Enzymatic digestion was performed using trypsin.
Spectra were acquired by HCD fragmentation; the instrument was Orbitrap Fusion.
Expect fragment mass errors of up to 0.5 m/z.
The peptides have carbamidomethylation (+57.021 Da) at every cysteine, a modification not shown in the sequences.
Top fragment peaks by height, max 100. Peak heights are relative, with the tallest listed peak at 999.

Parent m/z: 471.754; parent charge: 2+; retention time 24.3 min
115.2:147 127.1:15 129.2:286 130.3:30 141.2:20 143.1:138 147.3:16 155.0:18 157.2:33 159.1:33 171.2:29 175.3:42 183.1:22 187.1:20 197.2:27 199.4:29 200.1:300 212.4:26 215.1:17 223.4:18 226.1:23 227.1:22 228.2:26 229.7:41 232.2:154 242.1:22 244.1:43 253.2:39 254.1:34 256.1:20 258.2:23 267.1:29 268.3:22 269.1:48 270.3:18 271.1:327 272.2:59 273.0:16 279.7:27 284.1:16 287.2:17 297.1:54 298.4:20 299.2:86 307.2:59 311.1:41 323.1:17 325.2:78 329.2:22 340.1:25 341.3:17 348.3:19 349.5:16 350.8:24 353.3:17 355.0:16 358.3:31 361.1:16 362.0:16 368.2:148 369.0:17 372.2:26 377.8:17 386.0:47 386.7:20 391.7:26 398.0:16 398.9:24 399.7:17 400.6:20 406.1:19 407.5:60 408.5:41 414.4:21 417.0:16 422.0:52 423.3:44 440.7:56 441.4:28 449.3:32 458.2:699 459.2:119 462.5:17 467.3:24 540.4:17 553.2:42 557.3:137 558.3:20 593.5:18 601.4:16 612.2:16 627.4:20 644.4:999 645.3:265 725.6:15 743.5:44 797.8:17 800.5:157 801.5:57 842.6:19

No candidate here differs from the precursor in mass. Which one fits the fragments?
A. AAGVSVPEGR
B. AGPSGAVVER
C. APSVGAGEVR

A
Ion types: b and y; matched: 15 for A, 7 for B and 4 for C.

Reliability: 0.99
Identified fragments:
* 175.3 = y1
* 232.2 = y2
* 458.2 = y4
* 557.3 = y5
* 644.4 = y6
* 743.5 = y7
* 800.5 = y8
* 143.1 = b2
* 200.1 = b3
* 299.2 = b4
* 368.2 = b5-H2O
* 467.3 = b6-H2O
* 115.2 = a2
* 271.1 = a4
* 369.0 = b5-H2O M+1
* 459.2 = y4 M+1
* 558.3 = y5 M+1
* 645.3 = y6 M+1
* 801.5 = y8 M+1